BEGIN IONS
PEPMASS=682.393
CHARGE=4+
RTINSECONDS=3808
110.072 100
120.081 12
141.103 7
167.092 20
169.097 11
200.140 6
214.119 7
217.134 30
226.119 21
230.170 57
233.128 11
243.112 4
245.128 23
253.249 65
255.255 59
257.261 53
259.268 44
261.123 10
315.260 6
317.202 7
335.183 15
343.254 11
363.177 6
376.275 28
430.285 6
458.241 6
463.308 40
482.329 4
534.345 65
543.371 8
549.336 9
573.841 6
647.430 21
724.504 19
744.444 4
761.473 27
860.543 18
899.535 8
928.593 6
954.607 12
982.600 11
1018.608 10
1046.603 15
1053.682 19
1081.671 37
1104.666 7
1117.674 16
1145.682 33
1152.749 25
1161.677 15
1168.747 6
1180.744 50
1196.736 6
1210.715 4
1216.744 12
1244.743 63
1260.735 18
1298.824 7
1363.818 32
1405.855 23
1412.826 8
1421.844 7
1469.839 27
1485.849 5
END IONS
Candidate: (+229.16)-LRPGVM(+31.99)FVVPAGHPFVNIASK(+229.16)
Confidence: 0.90
Monoisotopic mass: 2725.5507 Da
Share of listed intensity explained: 35%
Source protein: p54 protein (p54, O49927)
Taxon: Pisum sativum
Stretches of unproven order: R2-V8, P10-G12, P14-F15
Fragment matches:
110.072  imm. H
120.081  imm. F
226.119  int. PAG
230.170  whole tag
315.260  a1
343.254  b1
363.177  int. PAGH
376.275  y1
458.241  int. PFVN
463.308  y2
482.329  b2-NH3
534.345  y3
647.430  y4
744.444  y5-NH3
761.473  y5
860.543  y6
1104.666  y8
1161.677  b8
1260.735  b9
1485.849  b12

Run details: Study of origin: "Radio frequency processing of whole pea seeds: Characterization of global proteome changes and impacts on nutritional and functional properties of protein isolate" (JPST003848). organism=Lathyrus oleraceus subsp. oleraceus. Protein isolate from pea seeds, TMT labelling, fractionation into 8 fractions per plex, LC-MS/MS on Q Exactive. Experimental condition: material: seed protein isolate. Proteins were proteolysed with trypsin. Acquired on Q Exactive.